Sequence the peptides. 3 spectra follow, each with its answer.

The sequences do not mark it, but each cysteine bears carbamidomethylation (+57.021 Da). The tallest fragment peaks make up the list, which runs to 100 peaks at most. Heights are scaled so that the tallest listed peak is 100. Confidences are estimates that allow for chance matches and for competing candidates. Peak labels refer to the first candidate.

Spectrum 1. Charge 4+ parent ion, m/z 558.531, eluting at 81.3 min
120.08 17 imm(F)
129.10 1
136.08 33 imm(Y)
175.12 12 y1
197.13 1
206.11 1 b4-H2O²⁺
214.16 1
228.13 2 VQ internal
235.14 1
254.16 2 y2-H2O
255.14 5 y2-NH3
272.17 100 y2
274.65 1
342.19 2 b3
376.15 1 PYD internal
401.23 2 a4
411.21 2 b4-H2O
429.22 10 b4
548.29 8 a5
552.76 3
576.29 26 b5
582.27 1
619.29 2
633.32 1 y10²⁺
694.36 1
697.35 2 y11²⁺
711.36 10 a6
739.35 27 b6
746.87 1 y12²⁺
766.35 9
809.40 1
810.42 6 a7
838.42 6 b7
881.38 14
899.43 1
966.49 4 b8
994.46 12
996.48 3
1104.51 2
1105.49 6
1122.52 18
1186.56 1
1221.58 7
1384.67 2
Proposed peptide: RGQSFYVQIDFSRPYDPR (fairly high, 90%)
Measured neutral mass: 2230.095 Da

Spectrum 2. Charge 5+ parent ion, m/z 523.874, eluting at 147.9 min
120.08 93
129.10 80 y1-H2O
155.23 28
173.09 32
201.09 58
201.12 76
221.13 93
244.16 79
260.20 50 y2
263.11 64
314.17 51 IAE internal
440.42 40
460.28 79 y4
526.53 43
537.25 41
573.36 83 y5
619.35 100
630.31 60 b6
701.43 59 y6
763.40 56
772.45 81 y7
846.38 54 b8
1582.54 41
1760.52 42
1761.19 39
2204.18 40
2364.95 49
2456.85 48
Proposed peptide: KLEGDSTDLSDQIAELQAQIAELK (fairly high, 90%)
Measured neutral mass: 2614.334 Da

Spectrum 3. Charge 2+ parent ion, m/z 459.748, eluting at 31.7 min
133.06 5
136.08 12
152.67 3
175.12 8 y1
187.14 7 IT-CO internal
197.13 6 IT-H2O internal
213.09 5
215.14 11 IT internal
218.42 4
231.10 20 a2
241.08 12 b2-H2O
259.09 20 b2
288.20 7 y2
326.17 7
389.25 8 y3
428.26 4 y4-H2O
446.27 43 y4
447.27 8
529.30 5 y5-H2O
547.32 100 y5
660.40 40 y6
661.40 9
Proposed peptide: EEITGTLR (high, 99%)
Measured neutral mass: 917.481 Da

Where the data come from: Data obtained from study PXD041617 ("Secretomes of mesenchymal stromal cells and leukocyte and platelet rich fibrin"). Species of origin: Homo sapiens. Conditions of this sample: material: L-PRF conditioned medium; extract: conditioned medium, 3 kDa ultrafiltration. Peptides were produced with trypsin as the protease. Spectra were recorded on LTQ Orbitrap Elite using HCD fragmentation.